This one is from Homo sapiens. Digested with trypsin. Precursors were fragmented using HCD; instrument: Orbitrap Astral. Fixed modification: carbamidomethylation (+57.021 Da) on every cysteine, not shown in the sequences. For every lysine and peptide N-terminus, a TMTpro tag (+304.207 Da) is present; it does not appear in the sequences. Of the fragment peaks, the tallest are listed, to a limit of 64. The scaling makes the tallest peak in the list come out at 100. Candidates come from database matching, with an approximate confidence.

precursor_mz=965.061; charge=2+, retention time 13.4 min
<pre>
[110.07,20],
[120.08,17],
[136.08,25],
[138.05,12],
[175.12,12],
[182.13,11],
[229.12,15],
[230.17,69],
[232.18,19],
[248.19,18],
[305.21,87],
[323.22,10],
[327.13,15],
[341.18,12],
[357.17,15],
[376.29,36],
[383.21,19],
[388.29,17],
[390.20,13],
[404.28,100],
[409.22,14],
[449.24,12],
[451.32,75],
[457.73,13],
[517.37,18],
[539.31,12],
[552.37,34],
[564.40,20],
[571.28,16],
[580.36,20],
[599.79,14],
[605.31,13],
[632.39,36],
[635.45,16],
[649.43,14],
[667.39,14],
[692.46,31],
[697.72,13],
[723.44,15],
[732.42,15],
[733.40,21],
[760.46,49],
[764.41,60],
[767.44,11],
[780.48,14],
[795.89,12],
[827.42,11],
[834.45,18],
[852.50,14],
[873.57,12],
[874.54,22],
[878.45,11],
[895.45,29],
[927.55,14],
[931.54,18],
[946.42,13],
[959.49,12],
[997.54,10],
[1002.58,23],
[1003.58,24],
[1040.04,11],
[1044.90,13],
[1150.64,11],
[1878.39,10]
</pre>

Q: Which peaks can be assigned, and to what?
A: 120.08 -> immonium F | 305.21 -> tag ion | 357.17 -> internal-LDQ | 376.29 -> a1 | 390.20 -> internal-IEF | 404.28 -> b1 | 451.32 -> y1 | 517.37 -> b2 | 552.37 -> y2 | 632.39 -> b3 | 667.39 -> y3 | 760.46 -> b4 | 780.48 -> y4 | 927.55 -> y5 | 1002.58 -> b6 | 1003.58 -> b6+i

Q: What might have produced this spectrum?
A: VLDQIEFLDTK [0.99]

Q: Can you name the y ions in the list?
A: y1, y2, y3, y4 and y5.

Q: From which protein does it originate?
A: Antiviral innate immune response effector IFIT1 (IFIT1, P09914), residues 39 to 49.

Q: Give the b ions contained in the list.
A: b1, b2, b3, b4 and b6.